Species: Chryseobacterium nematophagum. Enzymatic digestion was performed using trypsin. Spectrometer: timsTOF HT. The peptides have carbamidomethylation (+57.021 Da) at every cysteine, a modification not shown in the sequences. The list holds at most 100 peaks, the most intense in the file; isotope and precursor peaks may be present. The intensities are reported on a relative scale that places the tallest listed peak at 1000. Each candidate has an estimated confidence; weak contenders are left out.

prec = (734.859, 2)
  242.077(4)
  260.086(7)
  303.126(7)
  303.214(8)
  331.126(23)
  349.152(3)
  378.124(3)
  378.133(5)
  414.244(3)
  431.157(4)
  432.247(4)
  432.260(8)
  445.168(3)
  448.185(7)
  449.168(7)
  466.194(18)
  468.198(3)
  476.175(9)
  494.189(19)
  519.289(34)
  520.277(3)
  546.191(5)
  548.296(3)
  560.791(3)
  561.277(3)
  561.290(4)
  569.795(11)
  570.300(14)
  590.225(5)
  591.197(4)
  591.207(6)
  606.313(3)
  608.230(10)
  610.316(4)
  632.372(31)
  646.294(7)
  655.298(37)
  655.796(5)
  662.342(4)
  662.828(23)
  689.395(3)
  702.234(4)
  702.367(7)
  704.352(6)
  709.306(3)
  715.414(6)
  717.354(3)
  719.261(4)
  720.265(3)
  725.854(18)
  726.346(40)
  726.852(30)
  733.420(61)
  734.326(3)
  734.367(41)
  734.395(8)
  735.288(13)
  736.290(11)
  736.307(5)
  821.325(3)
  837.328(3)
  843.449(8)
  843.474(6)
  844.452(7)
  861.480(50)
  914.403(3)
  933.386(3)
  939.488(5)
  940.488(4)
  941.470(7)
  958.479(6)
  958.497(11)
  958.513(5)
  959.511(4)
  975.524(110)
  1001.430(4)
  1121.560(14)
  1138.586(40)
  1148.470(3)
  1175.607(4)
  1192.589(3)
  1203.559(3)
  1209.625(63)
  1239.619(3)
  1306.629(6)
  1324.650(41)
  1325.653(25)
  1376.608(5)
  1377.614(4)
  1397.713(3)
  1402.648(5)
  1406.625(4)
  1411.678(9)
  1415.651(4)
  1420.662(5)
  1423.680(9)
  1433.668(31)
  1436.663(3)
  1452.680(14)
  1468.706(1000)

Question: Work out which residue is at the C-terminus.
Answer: R = arginine.

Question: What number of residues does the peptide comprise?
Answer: The peptide is 13 residues long.

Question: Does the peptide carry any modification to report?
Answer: The answer is no.

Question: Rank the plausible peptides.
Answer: GSDAYNQTLSEKR
ID confidence: 99%
Other candidates: none

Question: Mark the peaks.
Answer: 242.077 b3-H2O, 260.086 b3, 303.214 y2, 331.126 b4, 349.152 int. AYN, 414.244 y3-H2O, 432.260 y3, 466.194 a5, 476.175 b5-H2O, 494.189 b5, 519.289 y4, 560.791 y9-H2O^2+, 561.290 y9-H2O^2+ isotope, 569.795 y9^2+, 570.300 y9^2+ isotope, 590.225 b6-H2O, 591.207 b6-NH3, 608.230 b6, 632.372 y5, 662.828 y11^2+, 715.414 y6-H2O, 719.261 b7-NH3, 720.265 b7-NH3 isotope, 725.854 parent-H2O^2+, 726.346 parent-NH3^2+, 726.852 parent-NH3^2+ isotope, 843.474 y7-H2O, 861.480 y7, 958.497 y8-NH3, 975.524 y8, 1121.560 y9-NH3, 1138.586 y9, 1192.589 y10-NH3, 1209.625 y10, 1306.629 y11-H2O, 1324.650 y11, 1325.653 y11 isotope, 1411.678 y12, 1468.706 parent

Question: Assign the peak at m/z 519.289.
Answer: m/z 519.289 = y4; the last 4 residues (SEKR), charge 1+.

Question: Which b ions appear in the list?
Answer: b3, b4, b5 and b6.

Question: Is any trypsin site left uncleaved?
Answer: Missed cleavage count: 1; located after K12.

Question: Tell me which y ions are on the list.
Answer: y2, y3, y4, y5, y7, y8, y9, y10, y11 and y12.